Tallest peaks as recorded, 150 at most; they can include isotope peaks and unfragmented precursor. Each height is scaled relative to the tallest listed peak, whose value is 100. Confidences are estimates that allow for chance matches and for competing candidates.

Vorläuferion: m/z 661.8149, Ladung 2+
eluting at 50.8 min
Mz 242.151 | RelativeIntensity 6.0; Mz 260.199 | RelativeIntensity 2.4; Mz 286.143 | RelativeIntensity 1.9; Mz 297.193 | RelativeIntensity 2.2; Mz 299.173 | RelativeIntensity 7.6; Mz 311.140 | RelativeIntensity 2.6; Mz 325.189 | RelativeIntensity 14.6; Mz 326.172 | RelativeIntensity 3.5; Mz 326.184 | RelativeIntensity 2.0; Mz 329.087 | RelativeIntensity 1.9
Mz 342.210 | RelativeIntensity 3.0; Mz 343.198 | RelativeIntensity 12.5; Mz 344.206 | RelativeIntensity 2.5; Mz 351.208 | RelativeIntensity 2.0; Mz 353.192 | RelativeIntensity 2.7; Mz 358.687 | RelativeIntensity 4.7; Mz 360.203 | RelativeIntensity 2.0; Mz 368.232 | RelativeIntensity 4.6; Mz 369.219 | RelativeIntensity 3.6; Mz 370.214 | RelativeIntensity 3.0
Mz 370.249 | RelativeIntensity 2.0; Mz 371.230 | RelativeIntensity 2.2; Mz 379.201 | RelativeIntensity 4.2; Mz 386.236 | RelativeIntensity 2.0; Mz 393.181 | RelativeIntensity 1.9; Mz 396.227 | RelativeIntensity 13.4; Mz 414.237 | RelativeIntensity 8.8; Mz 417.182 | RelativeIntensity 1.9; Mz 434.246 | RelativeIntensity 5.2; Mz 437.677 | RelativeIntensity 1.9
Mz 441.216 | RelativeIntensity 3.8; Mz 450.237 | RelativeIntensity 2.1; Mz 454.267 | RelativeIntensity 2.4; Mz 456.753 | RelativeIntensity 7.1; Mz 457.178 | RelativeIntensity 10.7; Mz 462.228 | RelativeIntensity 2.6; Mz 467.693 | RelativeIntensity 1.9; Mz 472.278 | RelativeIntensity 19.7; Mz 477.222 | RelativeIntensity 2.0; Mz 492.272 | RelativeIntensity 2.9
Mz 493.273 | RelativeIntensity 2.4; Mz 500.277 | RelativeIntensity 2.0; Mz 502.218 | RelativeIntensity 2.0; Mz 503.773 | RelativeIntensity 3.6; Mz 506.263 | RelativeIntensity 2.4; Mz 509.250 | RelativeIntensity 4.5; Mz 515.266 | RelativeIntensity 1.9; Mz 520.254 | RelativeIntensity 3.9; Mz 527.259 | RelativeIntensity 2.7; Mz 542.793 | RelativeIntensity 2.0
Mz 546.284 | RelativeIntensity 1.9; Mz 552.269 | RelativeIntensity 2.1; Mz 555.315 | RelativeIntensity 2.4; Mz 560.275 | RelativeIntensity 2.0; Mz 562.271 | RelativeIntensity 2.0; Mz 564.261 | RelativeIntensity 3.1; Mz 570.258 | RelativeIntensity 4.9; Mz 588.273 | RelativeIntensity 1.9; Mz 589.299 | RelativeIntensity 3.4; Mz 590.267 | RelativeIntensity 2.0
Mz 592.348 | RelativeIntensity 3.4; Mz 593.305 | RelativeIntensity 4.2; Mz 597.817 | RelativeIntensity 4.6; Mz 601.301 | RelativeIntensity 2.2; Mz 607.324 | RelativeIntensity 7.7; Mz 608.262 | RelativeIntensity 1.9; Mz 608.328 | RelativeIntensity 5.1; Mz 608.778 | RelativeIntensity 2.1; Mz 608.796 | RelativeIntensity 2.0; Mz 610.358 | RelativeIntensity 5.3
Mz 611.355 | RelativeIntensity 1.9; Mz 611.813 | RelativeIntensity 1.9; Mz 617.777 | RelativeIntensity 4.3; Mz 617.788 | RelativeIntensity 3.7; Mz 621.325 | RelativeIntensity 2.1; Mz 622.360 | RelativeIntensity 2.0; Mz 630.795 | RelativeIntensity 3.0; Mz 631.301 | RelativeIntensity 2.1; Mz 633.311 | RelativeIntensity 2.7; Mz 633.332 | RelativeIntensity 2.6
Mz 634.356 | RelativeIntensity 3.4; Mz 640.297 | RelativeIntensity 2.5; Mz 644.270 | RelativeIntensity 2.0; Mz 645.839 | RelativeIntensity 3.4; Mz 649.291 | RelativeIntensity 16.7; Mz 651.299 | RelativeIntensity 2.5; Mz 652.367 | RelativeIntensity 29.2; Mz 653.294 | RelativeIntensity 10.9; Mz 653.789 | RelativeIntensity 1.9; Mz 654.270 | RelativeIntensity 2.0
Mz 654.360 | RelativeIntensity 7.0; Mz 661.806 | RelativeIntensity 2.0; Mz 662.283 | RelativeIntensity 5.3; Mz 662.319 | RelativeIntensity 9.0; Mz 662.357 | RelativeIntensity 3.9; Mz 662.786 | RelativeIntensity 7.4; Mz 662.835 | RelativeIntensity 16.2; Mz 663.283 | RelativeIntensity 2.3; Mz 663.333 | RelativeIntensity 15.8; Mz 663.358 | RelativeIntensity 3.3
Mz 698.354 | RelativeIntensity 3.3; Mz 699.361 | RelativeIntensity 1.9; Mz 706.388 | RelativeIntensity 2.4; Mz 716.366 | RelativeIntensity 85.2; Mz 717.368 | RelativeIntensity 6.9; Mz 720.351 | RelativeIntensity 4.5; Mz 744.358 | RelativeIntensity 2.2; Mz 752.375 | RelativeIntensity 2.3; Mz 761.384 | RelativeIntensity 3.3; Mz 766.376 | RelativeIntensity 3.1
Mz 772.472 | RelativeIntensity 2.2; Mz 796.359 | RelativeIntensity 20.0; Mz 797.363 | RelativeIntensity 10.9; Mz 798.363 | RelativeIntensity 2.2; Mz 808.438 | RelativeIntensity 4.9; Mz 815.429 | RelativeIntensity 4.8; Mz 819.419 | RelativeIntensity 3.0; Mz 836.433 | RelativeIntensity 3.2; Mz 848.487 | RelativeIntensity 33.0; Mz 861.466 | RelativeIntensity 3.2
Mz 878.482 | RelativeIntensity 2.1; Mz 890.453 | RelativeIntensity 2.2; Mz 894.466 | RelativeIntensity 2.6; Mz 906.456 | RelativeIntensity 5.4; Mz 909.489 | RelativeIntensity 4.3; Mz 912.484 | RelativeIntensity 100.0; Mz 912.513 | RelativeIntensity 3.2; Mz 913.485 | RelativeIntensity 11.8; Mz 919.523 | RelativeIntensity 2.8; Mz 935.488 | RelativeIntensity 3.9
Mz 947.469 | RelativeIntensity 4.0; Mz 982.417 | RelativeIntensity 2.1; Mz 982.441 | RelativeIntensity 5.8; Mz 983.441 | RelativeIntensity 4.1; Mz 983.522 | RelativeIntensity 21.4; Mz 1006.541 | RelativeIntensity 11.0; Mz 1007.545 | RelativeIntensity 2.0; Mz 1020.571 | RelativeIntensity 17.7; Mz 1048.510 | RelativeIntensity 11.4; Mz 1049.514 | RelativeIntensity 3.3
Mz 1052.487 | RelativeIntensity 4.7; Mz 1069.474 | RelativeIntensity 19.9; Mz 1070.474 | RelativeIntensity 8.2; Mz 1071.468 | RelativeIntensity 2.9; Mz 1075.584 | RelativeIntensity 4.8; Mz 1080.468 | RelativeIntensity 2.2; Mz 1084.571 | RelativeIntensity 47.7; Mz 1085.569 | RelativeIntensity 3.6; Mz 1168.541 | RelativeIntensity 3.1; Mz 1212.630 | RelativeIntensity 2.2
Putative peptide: GPVSWFSSDGQR
Confidence in the match: probable
Elemental formula: C58H83N17O19
Precursor mass error: +7.7 ppm
Backbone bonds with an ion: 6 of 11
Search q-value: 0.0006
Observed mass: 1321.615 Da
Order not shown by the fragments: G1-P2, S7-D9, G10-R12
Ion assignments: 360.203 -> y3, 509.250 -> b5-H2O, 527.259 -> b5, 649.291 -> y6, 653.294 -> prec-NH3++, 796.359 -> y7, 797.363 -> y7 13C, 798.363 -> y7 13C2, 982.441 -> y8, 983.441 -> y8 13C, 1069.474 -> y9, 1070.474 -> y9 13C, 1071.468 -> y9 13C2, 1168.541 -> y10

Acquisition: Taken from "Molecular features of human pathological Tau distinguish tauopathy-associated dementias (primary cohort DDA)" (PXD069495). This one is from Homo sapiens. Conditions of this sample: material: cerebral cortex; clinical group: Alzheimer disease; extract: sarkosyl-insoluble fraction. Cleaved with trypsin. Spectra from timsTOF Pro.